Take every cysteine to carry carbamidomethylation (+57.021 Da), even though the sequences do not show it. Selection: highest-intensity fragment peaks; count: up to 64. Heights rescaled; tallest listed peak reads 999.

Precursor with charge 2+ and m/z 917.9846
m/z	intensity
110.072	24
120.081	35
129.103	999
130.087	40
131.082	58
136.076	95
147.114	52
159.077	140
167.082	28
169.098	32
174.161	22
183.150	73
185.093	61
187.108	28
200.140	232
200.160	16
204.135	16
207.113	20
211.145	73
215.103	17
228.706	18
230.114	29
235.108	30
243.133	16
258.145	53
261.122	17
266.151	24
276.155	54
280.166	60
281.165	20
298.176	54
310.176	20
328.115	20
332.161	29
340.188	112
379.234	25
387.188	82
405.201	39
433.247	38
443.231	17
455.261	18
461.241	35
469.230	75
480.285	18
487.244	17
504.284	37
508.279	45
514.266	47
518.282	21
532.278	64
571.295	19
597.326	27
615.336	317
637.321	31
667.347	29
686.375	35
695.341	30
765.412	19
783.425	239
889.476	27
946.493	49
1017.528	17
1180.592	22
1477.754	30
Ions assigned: y(1) 147.114 | y(2) 276.155 | y(3) 405.201 | y(4) 518.282 | y(5) 615.336 | y(6) 686.375 | y(7) 783.425 | y(8) 946.493 | y(9) 1017.528 | y(10) 1180.592 | y(13) 1477.754 | b(2) 159.077 | b(3) 230.114 | b(5) 455.261 | b(9) 889.476 | y(1)-H2O 129.103 | y(1)-NH3 130.087 | y(2)-H2O 258.145 | y(3)-H2O 387.188 | y(5)-H2O 597.326 | y(7)-H2O 765.412 | a(2) 131.082 | internal PAP 266.151 | internal PSL-H2O 280.166 | internal PSL 298.176 | internal AYP 332.161 | internal PLE 340.188 | internal PAPL 379.234 | internal PSLY 461.241 | internal PLEE 469.230 | internal PAPLE 508.279 | internal PSLYA 532.278 | internal PAPLEE 637.321 | internal PSLYAY 695.341 | imm Y 136.076
Top candidate: SAAKPSLYAYPAPLEEK (99%)
Monoisotopic mass: 1833.9513 Da
Precursor mass error: +1.8 ppm
Bonds covered: 14 of 16
Neutral mass: 1833.955 Da

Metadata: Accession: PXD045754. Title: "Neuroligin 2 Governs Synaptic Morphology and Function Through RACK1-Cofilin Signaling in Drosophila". The biological source of the sample is Drosophila melanogaster. Recorded for this sample: extract: affinity pull-down. Enzyme: trypsin. The instrument was Q Exactive, and the fragmentation method was HCD.